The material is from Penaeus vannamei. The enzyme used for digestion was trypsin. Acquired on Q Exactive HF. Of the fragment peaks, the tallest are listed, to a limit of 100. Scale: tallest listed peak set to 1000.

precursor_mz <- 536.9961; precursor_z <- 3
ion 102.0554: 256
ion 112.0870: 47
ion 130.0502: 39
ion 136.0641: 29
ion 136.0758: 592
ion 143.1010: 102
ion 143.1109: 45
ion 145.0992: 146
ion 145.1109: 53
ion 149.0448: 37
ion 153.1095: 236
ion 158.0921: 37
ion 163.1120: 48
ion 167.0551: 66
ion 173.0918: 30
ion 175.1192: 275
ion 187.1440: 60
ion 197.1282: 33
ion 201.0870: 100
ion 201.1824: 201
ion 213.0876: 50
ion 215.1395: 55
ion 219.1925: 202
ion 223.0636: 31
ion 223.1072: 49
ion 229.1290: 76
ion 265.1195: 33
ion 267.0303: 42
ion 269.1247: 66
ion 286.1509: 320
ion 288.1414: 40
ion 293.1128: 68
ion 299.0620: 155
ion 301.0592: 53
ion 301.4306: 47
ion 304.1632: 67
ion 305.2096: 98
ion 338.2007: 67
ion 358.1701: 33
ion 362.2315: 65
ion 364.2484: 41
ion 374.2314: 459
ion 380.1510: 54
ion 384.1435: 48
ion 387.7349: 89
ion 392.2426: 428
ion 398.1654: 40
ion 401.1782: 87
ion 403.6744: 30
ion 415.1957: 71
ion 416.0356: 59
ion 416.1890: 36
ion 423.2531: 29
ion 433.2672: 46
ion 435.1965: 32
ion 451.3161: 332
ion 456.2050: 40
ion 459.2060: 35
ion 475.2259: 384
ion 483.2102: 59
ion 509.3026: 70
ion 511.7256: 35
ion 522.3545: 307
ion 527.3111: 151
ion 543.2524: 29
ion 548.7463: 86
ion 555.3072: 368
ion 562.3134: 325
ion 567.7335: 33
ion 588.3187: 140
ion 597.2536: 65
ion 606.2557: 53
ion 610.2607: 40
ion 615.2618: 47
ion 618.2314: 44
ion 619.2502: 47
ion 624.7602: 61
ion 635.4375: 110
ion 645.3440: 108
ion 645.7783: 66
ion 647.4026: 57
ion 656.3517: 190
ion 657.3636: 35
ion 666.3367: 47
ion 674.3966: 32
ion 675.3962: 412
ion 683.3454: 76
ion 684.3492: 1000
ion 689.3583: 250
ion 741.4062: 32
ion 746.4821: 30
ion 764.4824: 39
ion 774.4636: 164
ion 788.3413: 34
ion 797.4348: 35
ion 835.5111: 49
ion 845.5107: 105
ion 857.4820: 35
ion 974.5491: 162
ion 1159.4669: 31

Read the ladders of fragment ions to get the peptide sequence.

Precursor m/z 536.9961, charge 3+, neutral mass 1607.966 Da.

The y-ion series, read from the C-terminus, with a start of 19.018 (water plus a proton):
y1 451.3161: +432.2983 = K(+304.21)
y2 522.3545: +71.0384 = A
y3 635.4375: +113.0830 = L/I
y4 764.4824: +129.0449 = E
y5 835.5111: +71.0287 = A
Going from the last y ion to the whole peptide (MH+): 773.46 = a gap, not read here

For the b series, read from the N-terminus and start from a proton (1.007):
b1 362.2315: +361.2242 = G with the terminal +304.21
b2 433.2672: +71.0357 = A
b3 562.3134: +129.0462 = E
b4 675.3962: +113.0828 = L/I
b5 774.4636: +99.0674 = V
b6 845.5107: +71.0471 = A
b7 974.5491: +129.0384 = E
Difference between MH+ less water and the last b ion: 616.41 = a gap, not read here

The peptide in the match is (+304.21)-GAELVAELAK(+304.21), at 1607.971 Da by calculation. The mass differences alone cannot distinguish L from I.

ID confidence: firm, 99%
Peak annotations:
- 451.3161: y1
- 522.3545: y2
- 635.4375: y3
- 764.4824: y4
- 835.5111: y5
- 362.2315: b1
- 433.2672: b2
- 562.3134: b3
- 675.3962: b4
- 774.4636: b5
- 845.5107: b6
- 974.5491: b7
- 746.4821: y4-H2O
- 374.2314: y4-NH3 2+
- 647.4026: a4
- 102.0554: immonium E
- 305.2096: tag ion